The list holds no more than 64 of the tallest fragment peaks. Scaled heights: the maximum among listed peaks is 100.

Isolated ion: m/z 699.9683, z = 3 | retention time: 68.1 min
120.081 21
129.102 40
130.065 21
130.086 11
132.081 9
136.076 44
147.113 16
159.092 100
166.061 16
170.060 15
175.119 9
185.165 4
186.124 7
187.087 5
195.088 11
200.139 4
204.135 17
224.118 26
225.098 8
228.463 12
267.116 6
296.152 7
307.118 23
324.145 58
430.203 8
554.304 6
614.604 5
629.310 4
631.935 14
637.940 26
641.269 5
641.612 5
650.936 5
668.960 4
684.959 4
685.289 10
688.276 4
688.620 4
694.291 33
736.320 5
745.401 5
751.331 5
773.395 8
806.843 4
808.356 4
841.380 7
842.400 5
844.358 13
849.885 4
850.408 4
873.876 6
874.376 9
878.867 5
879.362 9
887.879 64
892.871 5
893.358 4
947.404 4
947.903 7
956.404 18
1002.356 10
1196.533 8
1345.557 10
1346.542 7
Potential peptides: none found
Observed mass: 2096.883 Da

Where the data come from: The sample was taken from Homo sapiens. The sample: strain: HEK-293T; material: nuclear extract; extract: mNeonGreen-Trap immunoprecipitation. Digestion of the proteins employed trypsin. Run on Orbitrap Exploris 480, fragmented with HCD.